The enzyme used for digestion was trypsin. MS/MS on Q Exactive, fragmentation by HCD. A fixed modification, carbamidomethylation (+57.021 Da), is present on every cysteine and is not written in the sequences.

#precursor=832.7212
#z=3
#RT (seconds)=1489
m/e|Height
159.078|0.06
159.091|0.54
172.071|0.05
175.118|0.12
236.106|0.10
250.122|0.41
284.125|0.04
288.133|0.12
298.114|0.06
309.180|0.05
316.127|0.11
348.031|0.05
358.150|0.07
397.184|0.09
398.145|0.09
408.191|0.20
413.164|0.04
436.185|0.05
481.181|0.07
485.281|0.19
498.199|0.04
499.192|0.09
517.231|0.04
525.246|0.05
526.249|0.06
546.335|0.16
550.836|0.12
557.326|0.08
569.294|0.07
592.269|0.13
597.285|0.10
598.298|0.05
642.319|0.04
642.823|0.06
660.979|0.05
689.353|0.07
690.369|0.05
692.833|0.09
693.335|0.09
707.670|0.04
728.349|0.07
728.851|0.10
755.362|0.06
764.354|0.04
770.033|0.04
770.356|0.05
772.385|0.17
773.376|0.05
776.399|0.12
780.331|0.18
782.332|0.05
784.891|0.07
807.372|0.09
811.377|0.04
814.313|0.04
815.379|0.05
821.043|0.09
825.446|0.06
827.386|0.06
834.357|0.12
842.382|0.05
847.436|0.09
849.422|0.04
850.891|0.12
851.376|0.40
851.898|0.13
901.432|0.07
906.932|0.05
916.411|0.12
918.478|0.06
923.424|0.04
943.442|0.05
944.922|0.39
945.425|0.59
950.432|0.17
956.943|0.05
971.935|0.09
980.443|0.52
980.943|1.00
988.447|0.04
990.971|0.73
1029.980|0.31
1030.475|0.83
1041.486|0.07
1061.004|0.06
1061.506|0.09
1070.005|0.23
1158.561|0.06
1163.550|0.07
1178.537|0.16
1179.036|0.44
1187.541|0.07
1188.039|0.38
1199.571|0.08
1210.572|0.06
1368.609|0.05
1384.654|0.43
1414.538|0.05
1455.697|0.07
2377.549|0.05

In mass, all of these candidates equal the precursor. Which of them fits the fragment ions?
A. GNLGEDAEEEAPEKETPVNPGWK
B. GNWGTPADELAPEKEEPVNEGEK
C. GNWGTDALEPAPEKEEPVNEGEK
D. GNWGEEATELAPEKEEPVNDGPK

It is B, GNWGTPADELAPEKEEPVNEGEK.

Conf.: almost certain, 98%
What each peak is: 1030.475 is y9; 990.971 is y18++; 159.091 is imm(W); 1384.654 is y12; 1070.005 is y20++; 772.385 is y7; 728.851 is y13++ isotope; 597.285 is internal-PADELA; 398.145 is b4-NH3; 1061.506 is y20-NH3++; 499.192 is b5-NH3; 693.335 is y12++ isotope; 692.833 is y12++; 784.891 is y14++; 1041.486 is y19++; 1455.697 is y13; 901.432 is y8; 358.150 is b3; 728.349 is y13++; 1061.004 is y20-H2O++; 1158.561 is y10; 526.249 is internal-PADEL; 755.362 is y7-NH3; 906.932 is y16++; 172.071 is b2; 284.125 is internal-PAD; 849.422 is y15++; 413.164 is internal-PADE